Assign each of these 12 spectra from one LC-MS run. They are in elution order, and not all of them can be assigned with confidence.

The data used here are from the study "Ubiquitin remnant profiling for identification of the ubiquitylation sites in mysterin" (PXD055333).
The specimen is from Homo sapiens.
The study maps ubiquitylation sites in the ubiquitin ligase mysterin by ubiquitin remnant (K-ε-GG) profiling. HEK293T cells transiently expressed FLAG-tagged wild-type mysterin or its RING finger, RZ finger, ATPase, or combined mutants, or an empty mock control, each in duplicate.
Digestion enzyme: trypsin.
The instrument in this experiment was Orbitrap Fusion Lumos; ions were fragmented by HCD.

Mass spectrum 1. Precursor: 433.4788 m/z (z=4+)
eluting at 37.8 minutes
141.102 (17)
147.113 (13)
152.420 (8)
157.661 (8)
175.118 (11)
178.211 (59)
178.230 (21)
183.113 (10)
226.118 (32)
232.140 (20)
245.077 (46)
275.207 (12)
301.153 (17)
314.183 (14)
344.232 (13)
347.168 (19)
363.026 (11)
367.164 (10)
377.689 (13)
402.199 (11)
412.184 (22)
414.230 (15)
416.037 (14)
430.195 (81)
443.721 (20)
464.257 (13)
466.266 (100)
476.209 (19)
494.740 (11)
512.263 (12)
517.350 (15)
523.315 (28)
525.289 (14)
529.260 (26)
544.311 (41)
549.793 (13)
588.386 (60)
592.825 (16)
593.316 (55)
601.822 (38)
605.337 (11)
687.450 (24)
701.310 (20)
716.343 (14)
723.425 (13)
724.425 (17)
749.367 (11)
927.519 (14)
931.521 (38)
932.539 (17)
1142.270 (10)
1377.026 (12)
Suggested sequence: KGDEVDGVDEVAK[GG]KK
Confidence: high, 95%
Next best: -
Modifications: a diglycine remnant of ubiquitin on K13
Chemical formula: C72H123N21O28
Error: +0.8 ppm
Backbone bonds with an ion: 11 of 14
From protein: Poly [ADP-ribose] polymerase 1 (PARP1, P09874)
Protein positions: 209-223
Precursor neutral mass: 1729.886 Da
Order not fixed by the main ion series: K1-D3, D9-E10
Ions assigned: 466.266 y7(2+), 430.195 b4, 588.386 y4, 593.316 y10-NH3(2+), 245.077 int DE, 544.311 y9(2+), 601.822 y10(2+), 931.521 y7, 529.260 b5, 687.450 y5, 412.184 b4-H2O, 701.310 b7, 301.153 b3, 592.825 y10-H2O(2+), 517.350 y3, 314.183 int AK[GG], 147.113 y1, 344.232 y5(2+), 275.207 y2, 402.199 a4

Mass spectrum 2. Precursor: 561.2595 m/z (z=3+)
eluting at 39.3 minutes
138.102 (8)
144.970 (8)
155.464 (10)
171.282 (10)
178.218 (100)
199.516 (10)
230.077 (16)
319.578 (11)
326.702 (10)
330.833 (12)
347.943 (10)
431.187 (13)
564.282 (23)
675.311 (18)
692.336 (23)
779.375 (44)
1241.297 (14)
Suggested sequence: GGDMSK[GG]NVSQSQMAK
Confidence: high, 90%
Next best: -
Modifications: a diglycine remnant of ubiquitin on K6
Chemical formula: C65H112N22O26S2
Error: +0.4 ppm
Backbone bonds with an ion: 4 of 14
From protein: Signal recognition particle subunit SRP54 (SRP54, P61011)
Protein positions: 443-457
Precursor neutral mass: 1680.757 Da
Order not fixed by the main ion series: G1-D3, M4-V8, S11-K15
Ions assigned: 779.375 y7, 564.282 y5, 692.336 y6, 675.311 y6-NH3, 230.077 b3, 431.187 int SQSQ

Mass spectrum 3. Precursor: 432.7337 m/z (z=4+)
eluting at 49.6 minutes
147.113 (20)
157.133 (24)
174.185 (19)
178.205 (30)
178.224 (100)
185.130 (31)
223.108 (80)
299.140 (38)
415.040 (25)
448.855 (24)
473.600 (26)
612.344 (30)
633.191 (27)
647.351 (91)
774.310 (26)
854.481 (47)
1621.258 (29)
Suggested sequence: IASYYYLK[GG]HQTVK
Confidence: high, 90%
Next best: -
Modifications: a diglycine remnant of ubiquitin on K8
Chemical formula: C81H122N20O22
Error: +0.8 ppm
Backbone bonds with an ion: 5 of 12
From protein: Activating signal cointegrator 1 complex subunit 3 (ASCC3, Q8N3C0)
Protein positions: 1818-1830
Precursor neutral mass: 1726.906 Da
Order not fixed by the main ion series: I1-A2, S3-Y4, Y5-L7, H9-V12
Ions assigned: 647.351 y9(2+), 854.481 y6, 185.130 b2, 612.344 y5, 157.133 a2, 147.113 y1

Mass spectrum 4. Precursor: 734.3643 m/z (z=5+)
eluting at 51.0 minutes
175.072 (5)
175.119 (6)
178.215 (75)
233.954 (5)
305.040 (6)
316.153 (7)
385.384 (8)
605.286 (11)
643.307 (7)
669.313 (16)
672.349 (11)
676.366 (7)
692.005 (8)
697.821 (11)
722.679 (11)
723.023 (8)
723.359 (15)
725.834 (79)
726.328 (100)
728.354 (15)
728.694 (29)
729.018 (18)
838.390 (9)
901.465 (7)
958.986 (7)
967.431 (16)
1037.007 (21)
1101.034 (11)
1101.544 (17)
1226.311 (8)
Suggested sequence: SDILKDPPSEANSIQSANATTK[GG]TSETNHTSRPR
Confidence: low, 60%
Next best: -
Precursor neutral mass: 3666.785 Da
Ions assigned: 1037.007 y18(2+), 1101.544 y19(2+)+i, 669.313 b13-NH3(2+), 672.349 b6, 1101.034 y19(2+), 316.153 b3, 643.307 y11(2+), 175.119 y1, 175.072 a2

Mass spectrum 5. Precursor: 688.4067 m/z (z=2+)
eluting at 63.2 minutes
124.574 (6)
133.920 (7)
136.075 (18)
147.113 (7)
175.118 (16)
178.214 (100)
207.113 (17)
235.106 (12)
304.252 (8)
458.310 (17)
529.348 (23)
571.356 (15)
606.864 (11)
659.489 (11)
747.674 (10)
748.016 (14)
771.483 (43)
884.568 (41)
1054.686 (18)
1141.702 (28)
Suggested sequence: YASGLLK[GG]AGLIR
Confidence: very high, 99%
Next best: -
Modifications: a diglycine remnant of ubiquitin on K7
Chemical formula: C62H106N18O17
Error: +0.4 ppm
Backbone bonds with an ion: 8 of 11
From protein: Segment polarity protein dishevelled homolog DVL-2 (DVL2, O14641)
Protein positions: 478-489
Precursor neutral mass: 1374.799 Da
Order not fixed by the main ion series: G4-L5, G9-I11
Ions assigned: 771.483 y6, 884.568 y7, 1141.702 y10, 529.348 y5, 136.075 imm. Y, 1054.686 y9, 458.310 y4, 207.113 a2, 175.118 y1, 571.356 y10(2+), 235.106 b2, 606.864 y11(2+)

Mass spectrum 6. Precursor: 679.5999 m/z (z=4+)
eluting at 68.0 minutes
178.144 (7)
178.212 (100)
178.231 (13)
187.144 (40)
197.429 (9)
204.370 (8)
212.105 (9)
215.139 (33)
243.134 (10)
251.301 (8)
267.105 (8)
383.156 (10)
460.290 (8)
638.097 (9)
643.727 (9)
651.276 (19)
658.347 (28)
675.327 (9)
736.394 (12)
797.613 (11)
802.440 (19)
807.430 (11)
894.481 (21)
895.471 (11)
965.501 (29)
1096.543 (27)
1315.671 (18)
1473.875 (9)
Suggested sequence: ELAASAPARPAPASSEIMASAAK[GG]EFK
Confidence: low, 55%
Next best: -
Precursor neutral mass: 2714.370 Da
Ions assigned: 215.139 a2, 965.501 y8, 1096.543 y9, 894.481 y7, 736.394 y5, 807.430 y6, 243.134 b2

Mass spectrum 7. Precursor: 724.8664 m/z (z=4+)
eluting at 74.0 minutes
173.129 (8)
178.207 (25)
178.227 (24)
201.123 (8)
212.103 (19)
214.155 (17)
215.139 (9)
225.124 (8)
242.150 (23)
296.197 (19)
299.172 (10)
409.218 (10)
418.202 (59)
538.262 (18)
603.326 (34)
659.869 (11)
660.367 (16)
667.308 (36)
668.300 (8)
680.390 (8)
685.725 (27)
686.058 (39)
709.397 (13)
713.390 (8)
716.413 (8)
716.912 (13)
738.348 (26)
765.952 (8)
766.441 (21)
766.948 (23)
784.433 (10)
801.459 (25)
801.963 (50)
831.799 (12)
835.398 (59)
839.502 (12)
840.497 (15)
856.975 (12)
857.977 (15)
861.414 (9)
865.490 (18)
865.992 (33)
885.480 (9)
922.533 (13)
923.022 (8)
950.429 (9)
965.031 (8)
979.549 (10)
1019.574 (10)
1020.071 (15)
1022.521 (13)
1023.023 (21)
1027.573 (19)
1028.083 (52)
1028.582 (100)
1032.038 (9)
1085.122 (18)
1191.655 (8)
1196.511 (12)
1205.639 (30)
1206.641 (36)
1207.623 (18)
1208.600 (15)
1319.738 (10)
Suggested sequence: QIVLAK[GG]VDQALHTQTDADPAEEYAR
Confidence: high, 90%
Next best: -
Modifications: a diglycine remnant of ubiquitin on K6
Chemical formula: C124H198N36O44
Error: +0.1 ppm
Backbone bonds with an ion: 8 of 24
From protein: Thimet oligopeptidase (THOP1, P52888)
Protein positions: 554-578
Precursor neutral mass: 2895.436 Da
Order not fixed by the main ion series: Q1-I2, V3-T13, Q14-A17, Y23-R25
Ions assigned: 418.202 y7(2+), 835.398 y7, 667.308 y5, 738.348 y6, 242.150 b2, 766.948 b13(2+)+i, 1023.023 b18-NH3(2+), 766.441 b13(2+), 538.262 y4, 214.155 a2, 1022.521 b18-H2O(2+), 409.218 y3, 950.429 y8, 965.031 b17-H2O(2+), 225.124 b2-NH3

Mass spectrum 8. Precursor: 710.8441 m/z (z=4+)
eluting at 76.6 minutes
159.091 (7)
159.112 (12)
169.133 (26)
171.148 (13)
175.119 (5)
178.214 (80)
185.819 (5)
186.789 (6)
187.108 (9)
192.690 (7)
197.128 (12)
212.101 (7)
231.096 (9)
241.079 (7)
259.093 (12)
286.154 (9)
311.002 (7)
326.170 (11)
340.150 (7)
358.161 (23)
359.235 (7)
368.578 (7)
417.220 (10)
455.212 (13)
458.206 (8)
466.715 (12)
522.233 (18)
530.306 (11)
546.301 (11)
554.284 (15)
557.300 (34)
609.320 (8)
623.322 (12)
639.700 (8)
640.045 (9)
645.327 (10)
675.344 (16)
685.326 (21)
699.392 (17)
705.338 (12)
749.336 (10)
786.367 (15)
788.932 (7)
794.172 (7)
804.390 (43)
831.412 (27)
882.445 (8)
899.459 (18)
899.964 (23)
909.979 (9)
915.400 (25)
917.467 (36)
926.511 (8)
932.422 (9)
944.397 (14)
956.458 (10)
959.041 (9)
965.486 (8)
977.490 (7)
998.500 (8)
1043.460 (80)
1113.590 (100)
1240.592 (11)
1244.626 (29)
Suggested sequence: VWAHYEEQPVEEVMPVLEEK[GG]ER
Confidence: very high, 99%
Next best: -
Modifications: a diglycine remnant of ubiquitin on K20
Chemical formula: C126H190N32O41S
Error: -0.5 ppm
Backbone bonds with an ion: 12 of 21
From protein: Staphylococcal nuclease domain-containing protein 1 (SND1, Q7KZF4)
Protein positions: 657-678
Precursor neutral mass: 2839.347 Da
Order not fixed by the main ion series: V1-W2, A3-E6, P9-E12, P15-V16, K20-E21
Ions assigned: 1113.590 y8, 1043.460 b8, 804.390 y5, 917.467 y6, 557.300 y8(2+), 1244.626 y9, 169.133 int PV-CO, 915.400 b7, 899.964 y14(2+)+i, 358.161 int VEE, 685.326 int PVEEVM, 899.459 y14(2+), 522.233 b8(2+), 675.344 y4, 786.367 b6, 554.284 int PVEEV, 455.212 int PVEE, 259.093 int EE, 197.128 int PV, 326.170 int PVE, 546.301 y3, 749.336 b12(2+), 231.096 int EE-CO, 286.154 b2, 458.206 b7(2+), 340.150 int VEE-H2O, 159.091 imm. W, 175.119 y1

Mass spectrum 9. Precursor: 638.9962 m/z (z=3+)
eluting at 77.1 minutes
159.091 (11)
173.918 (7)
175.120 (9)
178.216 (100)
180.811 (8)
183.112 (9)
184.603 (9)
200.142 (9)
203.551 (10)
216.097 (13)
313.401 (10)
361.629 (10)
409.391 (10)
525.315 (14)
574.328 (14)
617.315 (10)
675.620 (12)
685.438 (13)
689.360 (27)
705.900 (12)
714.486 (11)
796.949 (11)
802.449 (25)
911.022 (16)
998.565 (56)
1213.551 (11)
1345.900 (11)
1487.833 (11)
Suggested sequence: NTLEWC[Carbamidomethyl]LPVIDAK[GG]NK
Confidence: moderate, 80%
Next best: NTLEWC[Carbamidomethyl]LPVIDAKNK[GG] [very low, 10%]
Too few site-determining ions to place the modification firmly.
From protein: Coatomer subunit delta (ARCN1, P48444)
Protein positions: 436-450
Precursor neutral mass: 1913.967 Da
Ions assigned, taking the likeliest candidate: 998.565 y8, 689.360 y5, 802.449 y6, 574.328 y4, 216.097 b2, 159.091 imm. W

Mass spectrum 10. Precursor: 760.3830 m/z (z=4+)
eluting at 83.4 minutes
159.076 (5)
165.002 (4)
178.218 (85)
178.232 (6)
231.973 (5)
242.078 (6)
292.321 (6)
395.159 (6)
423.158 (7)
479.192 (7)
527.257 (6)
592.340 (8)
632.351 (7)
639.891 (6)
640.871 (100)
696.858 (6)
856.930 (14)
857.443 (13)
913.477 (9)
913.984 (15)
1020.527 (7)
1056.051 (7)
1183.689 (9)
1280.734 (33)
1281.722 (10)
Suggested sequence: QDKEGALGEADVIEC[Carbamidomethyl]LSLEK[GG]LVNEHK
Confidence: low, 55%
Next best: -
Precursor neutral mass: 3037.503 Da
Ions assigned: 913.984 y14(2+)+i, 856.930 y13(2+), 913.477 y14(2+), 1020.527 y16(2+), 1056.051 y17(2+), 527.257 y4

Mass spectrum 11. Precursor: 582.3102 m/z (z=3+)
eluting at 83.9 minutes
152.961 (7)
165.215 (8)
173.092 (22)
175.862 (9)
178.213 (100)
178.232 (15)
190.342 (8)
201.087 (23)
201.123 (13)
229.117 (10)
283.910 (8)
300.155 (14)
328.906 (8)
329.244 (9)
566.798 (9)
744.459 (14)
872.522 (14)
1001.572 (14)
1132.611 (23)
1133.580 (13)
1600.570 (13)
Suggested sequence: AEVEAIMEQLK[GG]ELK
Confidence: moderate, 80%
Next best: AEVEAIMEQLKELK[GG] [very low, 5%]
Too few site-determining ions to place the modification firmly.
From protein: Outer dense fiber protein 2 (ODF2, Q5BJF6)
Protein positions: 379-392
Precursor neutral mass: 1743.909 Da
Ions assigned, taking the likeliest candidate: 1132.611 y8, 201.087 b2, 173.092 a2, 1001.572 y7, 744.459 y5, 872.522 y6, 300.155 b3, 566.798 y8(2+)

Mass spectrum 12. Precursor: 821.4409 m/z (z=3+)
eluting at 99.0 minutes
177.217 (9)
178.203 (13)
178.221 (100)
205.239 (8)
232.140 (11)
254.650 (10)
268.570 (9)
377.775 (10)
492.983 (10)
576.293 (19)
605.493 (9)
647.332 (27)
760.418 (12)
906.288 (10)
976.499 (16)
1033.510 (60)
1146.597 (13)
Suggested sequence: EVK[GG]SITIIGGGFLGSELAC[Carbamidomethyl]ALGR
Confidence: high, 90%
Next best: -
Modifications: a diglycine remnant of ubiquitin on K3 and carbamidomethylation on C19
Chemical formula: C107H180N30O34S
Error: +0.4 ppm
Backbone bonds with an ion: 7 of 22
From protein: Apoptosis-inducing factor 1, mitochondrial (AIFM1, O95831)
Protein positions: 299-321
Precursor neutral mass: 2461.301 Da
Order not fixed by the main ion series: E1-F12, S15-E16, C19-L21, G22-R23
Ions assigned: 1033.510 y10, 647.332 y6, 576.293 y5, 976.499 y9, 1146.597 y11, 760.418 y7, 232.140 y2